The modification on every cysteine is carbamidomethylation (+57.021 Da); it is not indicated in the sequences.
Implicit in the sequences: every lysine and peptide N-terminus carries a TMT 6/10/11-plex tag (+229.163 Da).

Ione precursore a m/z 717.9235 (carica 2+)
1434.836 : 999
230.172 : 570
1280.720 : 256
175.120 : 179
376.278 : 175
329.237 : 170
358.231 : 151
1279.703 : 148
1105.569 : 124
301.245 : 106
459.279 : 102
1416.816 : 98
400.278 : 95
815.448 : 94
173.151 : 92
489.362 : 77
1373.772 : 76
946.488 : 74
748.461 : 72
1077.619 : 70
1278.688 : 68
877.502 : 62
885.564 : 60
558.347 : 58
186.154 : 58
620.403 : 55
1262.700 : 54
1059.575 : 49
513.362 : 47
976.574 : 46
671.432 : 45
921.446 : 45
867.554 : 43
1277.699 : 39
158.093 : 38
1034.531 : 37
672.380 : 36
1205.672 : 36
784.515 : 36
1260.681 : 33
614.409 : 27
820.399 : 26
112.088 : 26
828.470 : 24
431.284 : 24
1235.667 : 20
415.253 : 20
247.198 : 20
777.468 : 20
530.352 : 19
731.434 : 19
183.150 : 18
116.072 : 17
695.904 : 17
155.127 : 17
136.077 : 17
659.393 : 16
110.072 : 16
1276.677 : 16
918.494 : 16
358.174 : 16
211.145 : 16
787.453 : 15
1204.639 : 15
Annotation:
y1 +K 376.278
y2 +L 489.362
y3 +M 620.403
y4 +Q 748.461
y5 +E 877.502
y6 +V 976.574
y7 +T 1077.619
b1 +Q 358.231
b2 +T 459.279
b3 +V 558.347
b5 +EQ 815.448
b6 +M 946.488
b7 +L 1059.575
y4-NH3 731.434
a2 431.284
a3 530.352
a5 787.453
a6 918.494
precursor 1434.836
tag ion 230.172
What it could be: {"QTVEQMLK": "almost certain, 99%"}
Modified residues: only the fixed ones | Elemental formula: C57[13C]8H113N13[15N]2O18S | Theoretical neutral mass: 1433.8318 Da | Precursor error: +0.5 ppm | Intensity explained: 54% | Backbone bonds with an ion: 7 of 7 | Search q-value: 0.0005 | Measured neutral mass: 1433.832 Da

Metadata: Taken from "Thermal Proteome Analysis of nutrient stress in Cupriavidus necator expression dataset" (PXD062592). Species: Cupriavidus necator H16. Conditions of this sample: strain: H16; material: cells. Digested with trypsin. Acquired on Q Exactive. Charge deconvolution was applied to those fragments whose charge was readable.